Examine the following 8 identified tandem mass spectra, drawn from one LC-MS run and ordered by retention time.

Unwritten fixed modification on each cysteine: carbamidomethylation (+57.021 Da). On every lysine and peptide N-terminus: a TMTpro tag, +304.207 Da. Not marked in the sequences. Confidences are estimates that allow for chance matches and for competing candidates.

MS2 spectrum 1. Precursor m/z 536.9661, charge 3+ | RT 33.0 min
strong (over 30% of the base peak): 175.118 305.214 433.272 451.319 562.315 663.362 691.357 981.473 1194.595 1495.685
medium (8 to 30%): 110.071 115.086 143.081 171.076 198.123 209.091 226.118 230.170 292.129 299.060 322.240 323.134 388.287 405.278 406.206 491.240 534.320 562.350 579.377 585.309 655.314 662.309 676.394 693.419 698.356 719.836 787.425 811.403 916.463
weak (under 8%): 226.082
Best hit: QEEPQNQK
Confidence: 99%
Mods: only the fixed ones
Error: +0.0 ppm
Protein: Protein PML (Pml, Q60953)
Residues whose order the peaks leave open: P4-Q5
Marked peaks: 198.123 = internal PQ-CO | 226.118 = internal PQ | 305.214 = cleaved tag | 405.278 = a_1 | 433.272 = b_1 | 451.319 = y_1 | 534.320 = a_2 | 562.315 = b_2 | 562.350 = y_2-NH3 | 579.377 = y_2 | 663.362 = a_3 | 676.394 = y_3-NH3 | 691.357 = b_3 | 693.419 = y_3 | 916.463 = b_5

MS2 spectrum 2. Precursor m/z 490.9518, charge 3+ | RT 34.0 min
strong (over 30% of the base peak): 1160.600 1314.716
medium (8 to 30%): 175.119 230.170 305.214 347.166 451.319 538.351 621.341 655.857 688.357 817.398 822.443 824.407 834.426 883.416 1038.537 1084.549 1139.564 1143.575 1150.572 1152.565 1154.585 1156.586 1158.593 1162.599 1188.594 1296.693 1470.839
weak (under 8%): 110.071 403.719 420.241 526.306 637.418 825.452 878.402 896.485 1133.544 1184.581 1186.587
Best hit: DREEVSK
Confidence: 90%
Mods: only the fixed ones
Error: +0.0 ppm
Protein: Protein CDV3 (Cdv3, Q4VAA2)
Residues whose order the peaks leave open: R2-E4
Marked peaks: 305.214 = cleaved tag | 420.241 = b_1 | 451.319 = y_1 | 526.306 = y_6++ | 538.351 = y_2 | 637.418 = y_3 | 688.357 = b_3-NH3 | 817.398 = b_4-NH3 | 834.426 = b_4 | 1470.839 = p

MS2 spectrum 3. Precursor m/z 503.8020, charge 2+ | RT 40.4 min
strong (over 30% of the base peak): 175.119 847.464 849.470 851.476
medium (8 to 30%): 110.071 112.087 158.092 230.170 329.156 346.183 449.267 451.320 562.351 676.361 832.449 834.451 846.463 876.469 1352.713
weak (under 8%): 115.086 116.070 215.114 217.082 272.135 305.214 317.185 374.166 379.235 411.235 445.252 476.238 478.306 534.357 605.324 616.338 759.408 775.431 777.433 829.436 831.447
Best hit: GSLVGGGR
Confidence: 99%
Mods: only the fixed ones
Error: +0.3 ppm
Protein: Constitutive coactivator of PPAR-gamma-like protein 1 (FAM120A, Q6A0A9)
Residues whose order the peaks leave open: G1-S2
Marked peaks: 112.087 = R-NH3 immonium | 158.092 = y_1-NH3 | 175.119 = y_1 | 215.114 = y_2-NH3 | 272.135 = y_3-NH3 | 305.214 = cleaved tag | 329.156 = y_4-NH3 | 346.183 = y_4 | 445.252 = y_5 | 449.267 = b_2 | 534.357 = a_3 | 562.351 = b_3

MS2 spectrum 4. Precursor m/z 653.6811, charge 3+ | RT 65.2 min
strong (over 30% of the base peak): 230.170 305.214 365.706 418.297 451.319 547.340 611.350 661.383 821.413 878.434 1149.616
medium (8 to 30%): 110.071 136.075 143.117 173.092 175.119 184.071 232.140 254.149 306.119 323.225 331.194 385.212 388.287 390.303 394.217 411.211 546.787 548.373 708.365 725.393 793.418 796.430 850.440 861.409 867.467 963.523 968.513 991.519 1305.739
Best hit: LENCGITAANCK
Confidence: 99%
Mods: only the fixed ones
Error: +0.2 ppm
Protein: Ribonuclease inhibitor (Rnh1, Q91VI7)
Residues whose order the peaks leave open: none
Marked peaks: 173.092 = internal TA | 305.214 = cleaved tag | 390.303 = a_1 | 418.297 = b_1 | 451.319 = y_1 | 547.340 = b_2 | 611.350 = y_2 | 661.383 = b_3 | 708.365 = y_3-NH3 | 725.393 = y_3 | 793.418 = a_4 | 796.430 = y_4 | 821.413 = b_4 | 850.440 = y_5-NH3 | 861.409 = b_5-NH3 | 867.467 = y_5 | 878.434 = b_5 | 963.523 = a_6 | 968.513 = y_6 | 991.519 = b_6

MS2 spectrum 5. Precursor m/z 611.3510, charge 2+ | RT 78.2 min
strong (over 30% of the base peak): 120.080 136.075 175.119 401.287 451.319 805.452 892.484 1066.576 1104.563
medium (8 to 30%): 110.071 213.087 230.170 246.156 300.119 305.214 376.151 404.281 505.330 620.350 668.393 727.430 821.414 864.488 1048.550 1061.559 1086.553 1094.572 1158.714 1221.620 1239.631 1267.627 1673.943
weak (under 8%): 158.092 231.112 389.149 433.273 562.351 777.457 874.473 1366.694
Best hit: QCLDLLR
Confidence: 90%
Mods: only the fixed ones
Error: +0.2 ppm
Protein: Eukaryotic translation initiation factor 3 subunit A (Eif3a, P23116)
Residues whose order the peaks leave open: C2-D4
Marked peaks: 158.092 = y_1-NH3 | 175.119 = y_1 | 305.214 = cleaved tag | 401.287 = y_3 | 433.273 = b_1 | 821.414 = b_4

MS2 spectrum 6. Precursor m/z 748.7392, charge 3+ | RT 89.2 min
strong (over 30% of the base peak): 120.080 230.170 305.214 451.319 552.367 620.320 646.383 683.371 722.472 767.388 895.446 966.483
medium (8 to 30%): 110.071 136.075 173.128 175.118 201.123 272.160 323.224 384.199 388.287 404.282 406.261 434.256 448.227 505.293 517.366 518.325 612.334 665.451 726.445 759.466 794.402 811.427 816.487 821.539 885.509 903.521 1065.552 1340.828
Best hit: EADFQAVDNEVGLTK
Confidence: 99%
Mods: only the fixed ones
Error: +1.2 ppm
Protein: STE20-like serine/threonine-protein kinase (Slk, O54988)
Residues whose order the peaks leave open: D8-E10
Marked peaks: 120.080 = F immonium | 272.160 = internal GLT | 305.214 = cleaved tag | 406.261 = a_1 | 434.256 = b_1 | 451.319 = y_1 | 505.293 = b_2 | 552.367 = y_2 | 620.320 = b_3 | 665.451 = y_3 | 722.472 = y_4 | 767.388 = b_4 | 821.539 = y_5 | 895.446 = b_5 | 966.483 = b_6 | 1065.552 = b_7

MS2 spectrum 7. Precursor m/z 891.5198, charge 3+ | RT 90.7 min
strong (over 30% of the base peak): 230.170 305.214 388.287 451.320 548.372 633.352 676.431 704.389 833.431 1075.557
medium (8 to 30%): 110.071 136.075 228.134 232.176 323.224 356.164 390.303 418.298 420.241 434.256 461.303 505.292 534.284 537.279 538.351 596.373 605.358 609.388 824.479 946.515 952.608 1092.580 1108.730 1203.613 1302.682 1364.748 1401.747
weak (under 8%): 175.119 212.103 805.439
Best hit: DNVAELEQVVYKPQK
Confidence: 99%
Mods: only the fixed ones
Error: +0.3 ppm
Protein: Antiviral innate immune response receptor RIG-I (Rigi, Q6Q899)
Residues whose order the peaks leave open: P13-Q14
Marked peaks: 136.075 = Y immonium | 228.134 = internal QV | 305.214 = cleaved tag | 420.241 = b_1 | 451.320 = y_1 | 534.284 = b_2 | 596.373 = internal YK | 605.358 = a_3 | 633.352 = b_3 | 676.431 = y_3 | 704.389 = b_4 | 805.439 = a_5 | 833.431 = b_5 | 946.515 = b_6 | 1075.557 = b_7 | 1108.730 = y_4 | 1203.613 = b_8 | 1302.682 = b_9 | 1401.747 = b_10

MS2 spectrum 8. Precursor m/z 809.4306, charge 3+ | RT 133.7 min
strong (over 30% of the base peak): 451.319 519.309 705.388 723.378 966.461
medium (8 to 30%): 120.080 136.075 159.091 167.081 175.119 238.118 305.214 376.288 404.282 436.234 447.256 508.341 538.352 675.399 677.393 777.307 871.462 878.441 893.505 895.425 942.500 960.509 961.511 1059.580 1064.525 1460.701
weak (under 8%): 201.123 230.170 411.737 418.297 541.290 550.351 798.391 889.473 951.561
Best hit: EGALFAFEMLCTMLGK
Confidence: 90%
Mods: only the fixed ones
Error: -0.2 ppm
Protein: Stalled ribosome sensor GCN1 (Gcn1, E9PVA8)
Residues whose order the peaks leave open: E1-L4, F5-A6, F7-L14
Marked peaks: 120.080 = F immonium | 305.214 = cleaved tag | 451.319 = y_1 | 508.341 = y_2 | 675.399 = b_4 | 893.505 = b_6

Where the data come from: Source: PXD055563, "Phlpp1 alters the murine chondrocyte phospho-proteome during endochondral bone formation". This sample is of Mus musculus origin. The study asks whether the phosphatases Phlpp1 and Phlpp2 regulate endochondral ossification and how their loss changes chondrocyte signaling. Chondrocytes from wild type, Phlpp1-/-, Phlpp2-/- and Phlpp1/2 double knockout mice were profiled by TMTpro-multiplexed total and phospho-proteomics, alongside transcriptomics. Recorded for this sample: material: chondrocytes; extract: total protein (unenriched); fraction: 05. Enzyme: trypsin. Acquired on Orbitrap Fusion Lumos.